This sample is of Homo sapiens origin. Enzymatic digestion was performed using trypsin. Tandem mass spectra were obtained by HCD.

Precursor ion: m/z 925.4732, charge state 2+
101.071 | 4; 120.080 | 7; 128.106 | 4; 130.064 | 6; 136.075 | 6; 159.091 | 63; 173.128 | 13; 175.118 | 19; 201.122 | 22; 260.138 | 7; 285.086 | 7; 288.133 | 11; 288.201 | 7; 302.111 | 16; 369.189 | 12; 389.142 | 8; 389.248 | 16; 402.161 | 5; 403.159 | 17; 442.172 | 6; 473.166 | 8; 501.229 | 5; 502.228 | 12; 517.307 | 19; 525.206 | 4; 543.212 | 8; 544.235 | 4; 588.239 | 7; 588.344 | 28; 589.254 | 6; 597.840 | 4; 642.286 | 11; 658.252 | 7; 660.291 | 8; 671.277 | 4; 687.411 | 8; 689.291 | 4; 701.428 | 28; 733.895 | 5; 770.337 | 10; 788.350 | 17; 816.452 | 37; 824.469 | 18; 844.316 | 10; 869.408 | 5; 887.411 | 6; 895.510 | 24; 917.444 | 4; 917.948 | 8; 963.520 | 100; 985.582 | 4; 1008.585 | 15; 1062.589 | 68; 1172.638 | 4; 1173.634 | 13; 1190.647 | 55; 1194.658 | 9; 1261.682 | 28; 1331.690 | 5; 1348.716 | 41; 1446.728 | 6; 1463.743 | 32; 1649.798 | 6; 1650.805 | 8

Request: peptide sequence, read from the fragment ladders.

The precursor appears at m/z 925.4732 with charge 2+; its neutral mass is 1848.932 Da.

We read the y series from the C-terminus, starting from water plus a proton (19.018):
y1 175.118: +156.100 = R
y2 288.201: +113.083 = L/I
y3 389.248: +101.047 = T
y4 517.307: +128.059 = Q
y5 588.344: +71.037 = A
y6 701.428: +113.084 = L/I
y7 816.452: +115.024 = D
y8 963.520: +147.068 = F
y9 1062.589: +99.069 = V
y10 1190.647: +128.058 = Q
y11 1261.682: +71.035 = A
y12 1348.716: +87.034 = S
y13 1463.743: +115.027 = D
Step from the last y ion to MH+: 386.20 = an open gap

b series read N-terminus first; origin at a proton (1.007):
b2 201.122: +200.115 = a gap that fits L/I + S, or T + V (order open)
b4 502.228: +301.106 = a gap that fits D + W (order open)
b5 589.254: +87.026 = S
b6 660.291: +71.037 = A
b7 788.350: +128.059 = Q

Across the two ladders, b 201.122 to the complement of y 1463.743: 186.08 = W

Putting the steps together: <200.115>WDSAQVFDLAQTLR. This is not a full sequence. L stands for leucine or isoleucine, which have the same mass.

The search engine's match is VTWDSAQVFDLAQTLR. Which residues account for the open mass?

VT weighs 200.116, for the gap of 200.115.
The whole peptide comes to 1848.937 Da, against 1848.932 measured.

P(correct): 99%
Matched peaks: 175.118: y1; 288.201: y2; 389.248: y3; 517.307: y4; 588.344: y5; 701.428: y6; 816.452: y7; 963.520: y8; 1062.589: y9; 1190.647: y10; 1261.682: y11; 1348.716: y12; 1463.743: y13; 201.122: b2; 502.228: b4; 589.254: b5; 660.291: b6; 788.350: b7; 1172.638: y10-H2O; 1331.690: y12-NH3; 369.189: b3-H2O; 642.286: b6-H2O; 770.337: b7-H2O; 869.408: b8-H2O; 173.128: a2; 260.138: TW-CO internal; 288.133: TW internal; 302.111: WD internal; 389.142: WDS internal; 402.161: DSAQ internal; 403.159: TWD internal; 101.071: Imm-Q; 120.080: Imm-F; 159.091: Imm-W